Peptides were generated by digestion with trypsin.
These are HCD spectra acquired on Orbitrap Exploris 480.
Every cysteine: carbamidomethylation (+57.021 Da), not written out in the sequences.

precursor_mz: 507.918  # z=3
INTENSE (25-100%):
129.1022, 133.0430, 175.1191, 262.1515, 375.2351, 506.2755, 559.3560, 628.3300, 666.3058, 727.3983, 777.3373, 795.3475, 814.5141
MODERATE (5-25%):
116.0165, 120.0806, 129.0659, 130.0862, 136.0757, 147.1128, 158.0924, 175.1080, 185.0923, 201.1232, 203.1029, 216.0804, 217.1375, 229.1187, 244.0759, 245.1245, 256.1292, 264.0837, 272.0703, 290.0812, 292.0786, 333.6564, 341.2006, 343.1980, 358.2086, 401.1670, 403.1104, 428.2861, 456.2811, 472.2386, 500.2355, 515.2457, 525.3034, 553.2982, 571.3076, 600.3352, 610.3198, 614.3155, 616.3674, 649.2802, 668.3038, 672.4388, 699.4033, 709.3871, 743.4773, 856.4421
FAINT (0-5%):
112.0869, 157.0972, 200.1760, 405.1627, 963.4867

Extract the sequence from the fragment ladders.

Given a precursor m/z of 507.918 and a charge of 3+, the neutral mass equals 1520.732 Da.

In the y series, reading runs from the C-terminus and begins at water plus a proton (19.018):
y1 175.1191: +156.1013 = R
y2 262.1515: +87.0324 = S
y3 375.2351: +113.0836 = L/I
y4 506.2755: +131.0404 = M
y5 666.3058: +160.0303 = C(+57.02)
y6 795.3475: +129.0417 = E
Spacing between the final y ion and MH+: 726.39 = a gap, not read here

b series | from N-terminus | start H+ (1.007):
b? 343.1980: +342.1907 = a gap, perhaps R + W
b? 456.2811: +113.0831 = L/I
b? 571.3076: +115.0265 = a gap consistent with D
b? 628.3300: +57.0224 = G
b? 727.3983: +99.0683 = V
b? 856.4421: +129.0438 = E

Sequence with mass gaps: (342.1907 Da)L(115.0265 Da)GVECMLSR. Any L could be I.

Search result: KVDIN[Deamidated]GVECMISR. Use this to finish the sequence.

342.1907: KVD, 342.190 by calculation
115.0265: N[Deamidated], 115.027 by calculation
The whole peptide comes to 1520.733 Da, against 1520.732 measured.

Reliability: confident
Marked peaks: 112.0869: immonium R-NH3; 129.1022: int GV-CO; 133.0430: immonium C(cam); 157.0972: int GV; 158.0924: y1-NH3; 175.1191: y1; 200.1760: a2; 201.1232: int IS; 229.1187: int DI; 245.1245: y2-NH3; 262.1515: y2; 264.0837: int CM-CO; 272.0703: int EC-H2O; 290.0812: int EC; 292.0786: int CM; 333.6564: y5 2+; 343.1980: b3; 358.2086: y3-NH3; 375.2351: y3; 401.1670: int DIN[Deamidated]G; 405.1627: int CMI; 428.2861: a4; 456.2811: b4; 506.2755: y4; 553.2982: b5-H2O; 571.3076: b5; 600.3352: a6; 610.3198: b6-H2O; 628.3300: b6; 649.2802: y5-NH3; 666.3058: y5; 699.4033: a7; 709.3871: b7-H2O; 727.3983: b7; 777.3373: y6-H2O; 795.3475: y6; 856.4421: b8